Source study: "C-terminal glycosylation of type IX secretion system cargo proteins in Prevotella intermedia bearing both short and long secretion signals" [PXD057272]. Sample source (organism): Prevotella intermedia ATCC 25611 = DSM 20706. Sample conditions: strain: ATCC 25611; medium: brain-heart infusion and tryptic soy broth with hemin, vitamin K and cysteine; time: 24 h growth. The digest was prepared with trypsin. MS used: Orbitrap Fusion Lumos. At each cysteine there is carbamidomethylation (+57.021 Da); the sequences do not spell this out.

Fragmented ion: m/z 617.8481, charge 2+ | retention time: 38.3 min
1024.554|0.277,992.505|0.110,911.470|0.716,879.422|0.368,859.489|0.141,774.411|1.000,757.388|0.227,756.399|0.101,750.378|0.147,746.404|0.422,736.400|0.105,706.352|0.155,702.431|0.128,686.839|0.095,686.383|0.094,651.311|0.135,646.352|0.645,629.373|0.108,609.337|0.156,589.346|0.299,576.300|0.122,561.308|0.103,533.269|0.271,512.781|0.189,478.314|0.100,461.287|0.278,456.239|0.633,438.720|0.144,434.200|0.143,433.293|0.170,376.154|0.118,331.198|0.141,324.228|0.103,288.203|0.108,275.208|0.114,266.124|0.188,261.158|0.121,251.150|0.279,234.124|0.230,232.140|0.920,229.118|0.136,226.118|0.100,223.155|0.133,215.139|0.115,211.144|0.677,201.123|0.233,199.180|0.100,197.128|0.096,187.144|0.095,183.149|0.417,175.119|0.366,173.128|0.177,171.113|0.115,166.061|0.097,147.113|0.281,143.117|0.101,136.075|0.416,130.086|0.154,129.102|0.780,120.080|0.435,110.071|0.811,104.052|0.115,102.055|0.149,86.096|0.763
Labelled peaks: 175.119 y1 +R; 232.140 y2 +G; 434.200 y4 +SD; 533.269 y5 +V; 646.352 y6 +L; 774.411 y7 +Q; 911.470 y8 +H; 456.239 y8 2+; 1024.554 y9 +L; 512.781 y9 2+; 211.144 b2 +[Delta:H(2)C(2)]-LA; 324.228 b3 +L; 461.287 b4 +H; 589.346 b5 +Q; 702.431 b6 +L; 756.399 y7-H2O; 757.388 y7-NH3; 183.149 a2; 433.293 a4; 609.337 parent-NH3 2+; 223.155 internal-LH-CO; 251.150 internal-LH; 266.124 internal-HQ; 86.096 immonium L/I; 110.071 immonium H
Proposed peptides:
* [Delta:H(2)C(2)]-LALHQLVSDGR (75%)
Observed mass: 1233.682 Da